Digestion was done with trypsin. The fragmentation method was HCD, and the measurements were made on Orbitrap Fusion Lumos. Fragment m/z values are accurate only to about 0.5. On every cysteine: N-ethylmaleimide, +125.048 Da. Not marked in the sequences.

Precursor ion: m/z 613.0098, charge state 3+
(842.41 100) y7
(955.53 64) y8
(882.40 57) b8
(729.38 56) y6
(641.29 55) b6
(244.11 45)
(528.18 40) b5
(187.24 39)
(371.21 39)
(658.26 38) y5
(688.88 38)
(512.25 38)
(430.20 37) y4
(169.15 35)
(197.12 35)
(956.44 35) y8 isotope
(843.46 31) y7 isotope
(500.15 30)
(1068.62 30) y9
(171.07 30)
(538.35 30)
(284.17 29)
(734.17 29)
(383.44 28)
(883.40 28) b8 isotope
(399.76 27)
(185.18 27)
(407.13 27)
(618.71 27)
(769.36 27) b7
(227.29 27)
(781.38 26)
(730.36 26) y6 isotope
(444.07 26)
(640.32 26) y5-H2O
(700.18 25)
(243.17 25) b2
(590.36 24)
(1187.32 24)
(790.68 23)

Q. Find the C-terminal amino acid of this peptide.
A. Lysine, written K.

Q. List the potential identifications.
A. LEDVALQILLACPVSK 0.99

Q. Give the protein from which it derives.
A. Leucine-rich PPR motif-containing protein, mitochondrial (LRPPRC, P42704, Homo sapiens), residues 350 to 365.